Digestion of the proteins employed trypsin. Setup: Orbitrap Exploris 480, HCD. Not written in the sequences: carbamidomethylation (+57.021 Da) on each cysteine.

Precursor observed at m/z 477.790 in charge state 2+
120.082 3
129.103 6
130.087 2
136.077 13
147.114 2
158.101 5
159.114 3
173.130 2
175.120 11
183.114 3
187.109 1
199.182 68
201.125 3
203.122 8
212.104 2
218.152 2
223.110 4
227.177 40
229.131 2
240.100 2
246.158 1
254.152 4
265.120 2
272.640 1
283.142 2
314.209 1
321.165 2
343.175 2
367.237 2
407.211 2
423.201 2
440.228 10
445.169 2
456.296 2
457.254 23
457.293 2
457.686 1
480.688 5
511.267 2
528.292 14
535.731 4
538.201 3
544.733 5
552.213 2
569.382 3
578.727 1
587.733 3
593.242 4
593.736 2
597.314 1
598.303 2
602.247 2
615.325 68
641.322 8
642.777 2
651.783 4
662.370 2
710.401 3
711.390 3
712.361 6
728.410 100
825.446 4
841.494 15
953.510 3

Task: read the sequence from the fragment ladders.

Precursor m/z 477.790, charge 2+, neutral mass 953.565 Da.

y series (read from the C-terminus; start 19.018, water plus a proton):
y1 175.120: +156.102 = R
y2 246.158: +71.038 = A
y4 457.254: +211.096 = possibly N + P
y5 528.292: +71.038 = A
y6 615.325: +87.033 = S
y7 728.410: +113.085 = L/I
y8 841.494: +113.084 = L/I
Remainder from the last y ion to MH+: 113.08 = L/I

The steps fix LLLSA{211.096}AR, where a mass stands for residues that they leave open. Any L could be I.

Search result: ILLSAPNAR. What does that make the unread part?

211.096 = PN (calculated 211.096)
The peptide's calculated mass is 953.566 Da.

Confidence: 99%
Peaks accounted for:
173.130	internal-LS-28
175.120	y1
183.114	internal-LS-18
199.182	a2
201.125	internal-LS
212.104	internal-PN
227.177	b2
229.131	y4^2
246.158	y2
283.142	internal-APN
314.209	internal-LLS
343.175	y3-17
440.228	y4-17
457.254	y4
511.267	y5-17
528.292	y5
597.314	y6-18
598.303	y6-17
615.325	y6
710.401	y7-18
711.390	y7-17
728.410	y7
841.494	y8